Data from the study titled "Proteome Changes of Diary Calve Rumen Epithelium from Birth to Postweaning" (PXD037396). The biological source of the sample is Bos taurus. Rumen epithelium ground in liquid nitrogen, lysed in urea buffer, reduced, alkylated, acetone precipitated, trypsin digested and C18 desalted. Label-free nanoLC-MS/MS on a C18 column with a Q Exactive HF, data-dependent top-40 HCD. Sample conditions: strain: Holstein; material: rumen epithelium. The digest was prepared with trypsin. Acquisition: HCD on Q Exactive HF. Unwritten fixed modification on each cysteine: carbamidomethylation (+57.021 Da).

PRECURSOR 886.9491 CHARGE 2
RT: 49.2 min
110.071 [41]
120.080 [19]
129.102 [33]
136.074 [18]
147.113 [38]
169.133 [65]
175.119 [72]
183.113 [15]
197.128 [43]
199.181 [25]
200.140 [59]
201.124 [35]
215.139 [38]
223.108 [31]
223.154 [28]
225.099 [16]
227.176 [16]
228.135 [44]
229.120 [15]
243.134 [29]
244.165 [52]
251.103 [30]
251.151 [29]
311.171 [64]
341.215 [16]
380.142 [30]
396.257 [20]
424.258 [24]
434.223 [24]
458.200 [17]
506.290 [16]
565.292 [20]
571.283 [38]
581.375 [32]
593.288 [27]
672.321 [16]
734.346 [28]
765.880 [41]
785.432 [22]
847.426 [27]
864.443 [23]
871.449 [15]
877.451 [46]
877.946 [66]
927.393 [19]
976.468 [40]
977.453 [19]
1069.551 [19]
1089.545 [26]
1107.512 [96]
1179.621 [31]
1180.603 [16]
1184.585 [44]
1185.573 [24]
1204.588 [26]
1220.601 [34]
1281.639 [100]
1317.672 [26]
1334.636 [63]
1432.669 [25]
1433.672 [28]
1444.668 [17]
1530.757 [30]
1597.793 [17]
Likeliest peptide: LEPVNIMELYHSAEK, almost certain
Mods: none
Molecular formula: C79H125N19O25S
Calculated monoisotopic mass: 1771.8815 Da
Intensity explained: 38%
Cleavages seen: 10 of 14
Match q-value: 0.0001
Interpreted peaks:
  1107.512 y9
  877.946 prec-H2O^2+
  311.171 internal PVN
  1334.636 y11
  765.880 y13^2+
  110.071 imm(H)
  976.468 y8
  571.283 y5
  215.139 a2
  147.113 y1
  1220.601 y10
  129.102 y1-H2O
  1530.757 y13
  243.134 b2
  734.346 y6
  847.426 y7
  1185.573 b10-NH3
  424.258 internal PVNI
  434.223 y4
  136.074 imm(Y)